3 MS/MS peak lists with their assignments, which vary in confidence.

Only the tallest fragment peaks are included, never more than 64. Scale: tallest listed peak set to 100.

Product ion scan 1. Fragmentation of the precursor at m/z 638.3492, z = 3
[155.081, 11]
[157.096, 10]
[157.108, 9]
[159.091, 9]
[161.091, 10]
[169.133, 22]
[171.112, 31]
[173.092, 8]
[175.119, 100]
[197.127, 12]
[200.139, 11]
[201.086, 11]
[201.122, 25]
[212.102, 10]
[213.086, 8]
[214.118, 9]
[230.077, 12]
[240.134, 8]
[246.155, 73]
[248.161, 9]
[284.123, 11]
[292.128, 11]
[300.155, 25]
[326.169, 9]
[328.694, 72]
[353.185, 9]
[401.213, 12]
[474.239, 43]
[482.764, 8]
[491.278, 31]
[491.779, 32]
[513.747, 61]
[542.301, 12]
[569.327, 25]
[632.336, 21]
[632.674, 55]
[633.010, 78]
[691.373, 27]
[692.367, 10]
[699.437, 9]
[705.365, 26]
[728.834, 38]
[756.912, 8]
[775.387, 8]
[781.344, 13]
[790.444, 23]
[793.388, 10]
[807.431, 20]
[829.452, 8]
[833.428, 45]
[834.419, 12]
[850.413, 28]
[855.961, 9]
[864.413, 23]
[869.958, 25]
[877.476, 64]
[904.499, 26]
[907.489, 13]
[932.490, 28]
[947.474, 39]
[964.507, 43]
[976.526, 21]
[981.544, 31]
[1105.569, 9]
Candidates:
1. RVGGATYQVPVEVRPER | 0.99
Calculated mass: 1912.0279 Da | Precursor error: -1.1 ppm | Precursor neutral mass: 1912.026 Da
Matched peaks: 175.119 is y1, 633.010 is prec-NH3 3+ iso1, 328.694 is y5 2+, 632.674 is prec-NH3 3+, 833.428 is b8, 964.507 is y8-NH3, 491.779 is y8 2+ iso1, 981.544 is y8, 491.278 is y8 2+, 932.490 is b9, 705.365 is b7, 904.499 is a9, 869.958 is b16 2+, 632.336 is prec-H2O 3+, 542.301 is b6, 401.213 is y3, 214.118 is int(VGG), 353.185 is b7 2+, 326.169 is int(PVE), 157.108 is y1-H2O, 482.764 is y8-NH3 2+, 756.912 is b14 2+

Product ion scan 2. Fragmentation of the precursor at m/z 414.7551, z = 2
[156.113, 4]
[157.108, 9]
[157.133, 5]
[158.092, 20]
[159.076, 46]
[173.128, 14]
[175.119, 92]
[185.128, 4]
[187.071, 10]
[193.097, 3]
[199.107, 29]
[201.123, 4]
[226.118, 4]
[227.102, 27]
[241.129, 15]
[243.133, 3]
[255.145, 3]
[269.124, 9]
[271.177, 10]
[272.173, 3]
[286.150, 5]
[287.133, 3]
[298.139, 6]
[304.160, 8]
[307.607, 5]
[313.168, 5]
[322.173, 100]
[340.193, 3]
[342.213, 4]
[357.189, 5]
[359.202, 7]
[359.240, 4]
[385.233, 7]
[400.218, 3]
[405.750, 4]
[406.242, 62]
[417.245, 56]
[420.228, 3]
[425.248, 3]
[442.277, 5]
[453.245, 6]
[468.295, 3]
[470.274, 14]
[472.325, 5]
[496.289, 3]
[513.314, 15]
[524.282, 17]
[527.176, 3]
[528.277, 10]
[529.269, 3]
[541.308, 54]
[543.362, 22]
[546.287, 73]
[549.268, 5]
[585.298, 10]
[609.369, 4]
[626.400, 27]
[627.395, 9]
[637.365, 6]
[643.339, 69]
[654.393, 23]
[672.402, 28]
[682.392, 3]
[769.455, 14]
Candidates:
1. REALAIR | 0.50
2. REALALR | 0.50
The I/L forms fit the peaks equally well.
Precursor neutral mass: 827.496 Da
Matched peaks (best match): 175.119 is y1, 406.242 is prec-NH3 2+, 541.308 is b5, 672.402 is y6, 626.400 is a6, 654.393 is b6, 543.362 is y5, 158.092 is y1-NH3, 524.282 is b5-NH3, 513.314 is a5, 470.274 is b4, 271.177 is y2-NH3, 269.124 is b2-NH3, 157.108 is y1-H2O, 453.245 is b4-NH3, 637.365 is b6-NH3, 357.189 is b3, 472.325 is y4, 286.150 is b2, 442.277 is a4, 359.240 is y3, 342.213 is y3-NH3, 405.750 is prec-H2O 2+

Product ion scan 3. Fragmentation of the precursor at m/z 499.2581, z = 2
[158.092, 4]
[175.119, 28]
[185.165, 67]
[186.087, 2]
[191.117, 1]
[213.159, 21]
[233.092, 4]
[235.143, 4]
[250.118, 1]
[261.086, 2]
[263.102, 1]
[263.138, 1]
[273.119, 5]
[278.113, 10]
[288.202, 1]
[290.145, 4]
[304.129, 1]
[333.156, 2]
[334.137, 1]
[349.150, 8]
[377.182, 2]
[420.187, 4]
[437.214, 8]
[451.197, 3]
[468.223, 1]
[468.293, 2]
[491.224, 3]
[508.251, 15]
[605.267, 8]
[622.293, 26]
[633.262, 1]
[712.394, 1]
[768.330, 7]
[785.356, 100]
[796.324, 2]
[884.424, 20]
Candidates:
1. IVYNAFDR | 0.99
Calculated mass: 996.5029 Da | Precursor error: -1.2 ppm | Precursor neutral mass: 996.502 Da
Matched peaks: 785.356 is y6, 185.165 is a2, 175.119 is y1, 622.293 is y5, 213.159 is b2, 884.424 is y7, 508.251 is y4, 278.113 is int(YN), 437.214 is y3, 605.267 is y5-NH3, 349.150 is int(YNA), 768.330 is y6-NH3, 273.119 is y2-NH3, 420.187 is y3-NH3, 290.145 is y2, 235.143 is int(VY-CO), 158.092 is y1-NH3, 491.224 is y4-NH3, 186.087 is int(NA), 377.182 is int(VYN), 333.156 is int(NAF), 263.102 is int(FD), 250.118 is int(YN-CO), 263.138 is int(VY), 334.137 is int(AFD)

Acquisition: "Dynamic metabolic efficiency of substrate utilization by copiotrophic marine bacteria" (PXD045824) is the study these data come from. Species in the dataset: Alteromonas macleodii and Ruegeria pomeroyi DSS-3. Digested with trypsin. Data were collected on Orbitrap Fusion.